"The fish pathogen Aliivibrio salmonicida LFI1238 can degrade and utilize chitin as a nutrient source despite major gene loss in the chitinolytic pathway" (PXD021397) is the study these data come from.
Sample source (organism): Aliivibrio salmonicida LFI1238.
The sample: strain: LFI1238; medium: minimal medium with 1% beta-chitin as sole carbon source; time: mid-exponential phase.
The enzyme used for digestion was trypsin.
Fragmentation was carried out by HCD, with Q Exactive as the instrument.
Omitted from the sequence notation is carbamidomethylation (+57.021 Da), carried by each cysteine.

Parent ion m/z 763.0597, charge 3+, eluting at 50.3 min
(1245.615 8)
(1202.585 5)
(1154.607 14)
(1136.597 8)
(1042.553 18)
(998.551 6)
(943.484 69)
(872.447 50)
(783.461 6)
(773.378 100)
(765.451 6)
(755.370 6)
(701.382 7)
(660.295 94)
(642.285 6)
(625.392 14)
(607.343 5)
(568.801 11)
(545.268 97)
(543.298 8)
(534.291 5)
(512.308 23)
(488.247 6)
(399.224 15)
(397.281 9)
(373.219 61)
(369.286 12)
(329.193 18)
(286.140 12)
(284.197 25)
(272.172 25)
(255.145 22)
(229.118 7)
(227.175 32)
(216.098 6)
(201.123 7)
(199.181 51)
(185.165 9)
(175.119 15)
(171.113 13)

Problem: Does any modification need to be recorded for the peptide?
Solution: No modifications to list.

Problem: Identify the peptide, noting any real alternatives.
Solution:
* IIGIDLGTTNSCVAVLDGDTPR 99%

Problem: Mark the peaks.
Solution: int IG (171.11), y_1 (175.12), a_2 (199.18), int ID-CO (201.12), int TN (216.10), b_2 (227.18), int ID (229.12), y_2-NH3 (255.15), y_2 (272.17), b_3 (284.20), int GID (286.14), a_4 (369.29), y_3 (373.22), b_4 (397.28), int IGID (399.22), y_4 (488.25), b_5 (512.31), y_5 (545.27), b_6 (625.39), y_6-H2O (642.29), y_6 (660.30), y_7-H2O (755.37), b_8-H2O (765.45), y_7 (773.38), b_8 (783.46), y_8 (872.45), y_9 (943.48), b_10 (998.55), y_10 (1042.55), y_11 (1202.59), b_12 (1245.62)

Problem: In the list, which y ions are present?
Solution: y1, y2, y3, y4, y5, y6, y7, y8, y9, y10 and y11.